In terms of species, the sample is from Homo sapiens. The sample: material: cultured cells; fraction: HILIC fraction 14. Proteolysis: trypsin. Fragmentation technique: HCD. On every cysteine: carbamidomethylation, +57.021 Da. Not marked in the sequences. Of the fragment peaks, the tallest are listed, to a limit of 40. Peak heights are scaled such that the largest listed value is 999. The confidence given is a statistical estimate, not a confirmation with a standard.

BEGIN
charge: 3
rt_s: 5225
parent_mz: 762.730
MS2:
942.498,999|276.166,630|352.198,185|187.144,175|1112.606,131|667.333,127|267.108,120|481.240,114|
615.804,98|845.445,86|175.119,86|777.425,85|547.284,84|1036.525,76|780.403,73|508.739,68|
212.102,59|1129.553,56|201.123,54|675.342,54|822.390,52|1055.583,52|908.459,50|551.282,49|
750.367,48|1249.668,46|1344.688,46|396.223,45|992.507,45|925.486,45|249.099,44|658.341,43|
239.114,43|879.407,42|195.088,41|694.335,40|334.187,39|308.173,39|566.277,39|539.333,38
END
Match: TLHEWLQQHGIPGLQGVDTR at M+1 (confidence 90%)
Molecular formula: C101H157N31O30
Calculated monoisotopic mass: 2284.1713 Da
Explained intensity: 78%
Protein: Multifunctional protein CAD (CAD, P27708)
Protein positions: 103-122
Measured neutral mass: 2285.168 Da (M+1 peak)
Explained peaks:
y1: 175.12
a2: 187.14
int HG: 195.09
int HE-28: 239.11
int HE-18: 249.10
int HE: 267.11
y2: 276.17
int HGI: 308.17
b3-18: 334.19
b3: 352.20
int PGLQ: 396.22
b4: 481.24
y5: 547.28
b10(2+): 615.80
y6: 675.34
b6: 780.40
y8: 845.45
b7: 908.46
y9: 942.50
b8: 1036.53
y10: 1055.58
y11: 1112.61
y12: 1249.67